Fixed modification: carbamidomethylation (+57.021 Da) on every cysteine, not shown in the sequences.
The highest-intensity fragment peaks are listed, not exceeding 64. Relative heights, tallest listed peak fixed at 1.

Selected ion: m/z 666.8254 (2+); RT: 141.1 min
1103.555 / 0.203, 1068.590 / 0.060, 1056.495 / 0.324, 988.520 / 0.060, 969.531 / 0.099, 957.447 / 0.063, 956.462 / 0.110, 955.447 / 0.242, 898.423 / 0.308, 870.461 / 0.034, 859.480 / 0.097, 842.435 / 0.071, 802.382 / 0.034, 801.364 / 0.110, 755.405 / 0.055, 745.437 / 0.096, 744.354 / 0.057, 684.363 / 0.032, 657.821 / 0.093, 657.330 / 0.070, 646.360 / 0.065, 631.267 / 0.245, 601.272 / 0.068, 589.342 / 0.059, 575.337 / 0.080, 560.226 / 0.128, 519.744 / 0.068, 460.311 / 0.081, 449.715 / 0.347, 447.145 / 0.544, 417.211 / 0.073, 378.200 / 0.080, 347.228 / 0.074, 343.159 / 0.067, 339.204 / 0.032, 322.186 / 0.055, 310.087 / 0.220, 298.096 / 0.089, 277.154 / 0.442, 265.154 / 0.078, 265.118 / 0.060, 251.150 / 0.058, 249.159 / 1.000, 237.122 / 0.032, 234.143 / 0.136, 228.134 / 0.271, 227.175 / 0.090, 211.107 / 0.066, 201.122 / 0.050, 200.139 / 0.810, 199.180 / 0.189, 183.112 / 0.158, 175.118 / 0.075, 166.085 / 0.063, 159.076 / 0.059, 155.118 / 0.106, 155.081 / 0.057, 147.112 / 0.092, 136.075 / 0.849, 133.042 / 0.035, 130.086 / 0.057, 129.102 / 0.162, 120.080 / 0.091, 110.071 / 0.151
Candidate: LYTGPGLAIHCM
Match probability: 0.99
Mods: only the fixed ones; Molecular formula: C59H93N15O16S2; Theoretical neutral mass: 1331.6366 Da; Intensity explained: 61%; Bond coverage: 9 of 11; Source protein: BUB3-interacting and GLEBS motif-containing protein ZNF207 (ZNF207, O43670); Protein positions: 44-55; Species: Homo sapiens; Observed mass: 1331.636 Da; Order not shown by the fragments: L1-Y2, C11-M12
Peak identities:
1103.555 / 0.203 n/a, 1068.590 / 0.060 n/a, 1056.495 / 0.324 y(10), 988.520 / 0.060 n/a, 969.531 / 0.099 n/a, 957.447 / 0.063 n/a, 956.462 / 0.110 n/a, 955.447 / 0.242 y(9), 898.423 / 0.308 y(8), 870.461 / 0.034 n/a, 859.480 / 0.097 n/a, 842.435 / 0.071 n/a, 802.382 / 0.034 n/a, 801.364 / 0.110 y(7), 755.405 / 0.055 b(8)-H2O, 745.437 / 0.096 n/a, 744.354 / 0.057 y(6), 684.363 / 0.032 b(7)-H2O, 657.821 / 0.093 prec-H2O^2+, 657.330 / 0.070 n/a, 646.360 / 0.065 n/a, 631.267 / 0.245 y(5), 601.272 / 0.068 y(11)-H2O^2+, 589.342 / 0.059 PGLAIH internal, 575.337 / 0.080 n/a, 560.226 / 0.128 y(4), 519.744 / 0.068 y(10)-H2O^2+, 460.311 / 0.081 n/a, 449.715 / 0.347 y(8)^2+, 447.145 / 0.544 y(3), 417.211 / 0.073 b(4)-H2O, 378.200 / 0.080 b(3), 347.228 / 0.074 n/a, 343.159 / 0.067 n/a, 339.204 / 0.032 PGLA internal, 322.186 / 0.055 AIH internal, 310.087 / 0.220 y(2), 298.096 / 0.089 HC internal, 277.154 / 0.442 b(2), 265.154 / 0.078 n/a, 265.118 / 0.060 YT internal, 251.150 / 0.058 IH internal, 249.159 / 1.000 a(2), 237.122 / 0.032 YT-CO internal, 234.143 / 0.136 n/a, 228.134 / 0.271 n/a, 227.175 / 0.090 n/a, 211.107 / 0.066 n/a, 201.122 / 0.050 n/a, 200.139 / 0.810 n/a, 199.180 / 0.189 n/a, 183.112 / 0.158 n/a, 175.118 / 0.075 n/a, 166.085 / 0.063 n/a, 159.076 / 0.059 TG internal, 155.118 / 0.106 n/a, 155.081 / 0.057 GP internal, 147.112 / 0.092 n/a, 136.075 / 0.849 Imm-Y, 133.042 / 0.035 Imm-C(cam), 130.086 / 0.057 n/a, 129.102 / 0.162 n/a, 120.080 / 0.091 n/a, 110.071 / 0.151 Imm-H

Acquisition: Species sampled: Homo sapiens. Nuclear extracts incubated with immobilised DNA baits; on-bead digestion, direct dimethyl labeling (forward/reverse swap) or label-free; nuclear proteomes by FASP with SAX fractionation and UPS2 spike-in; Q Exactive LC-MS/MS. Dissociation method: HCD.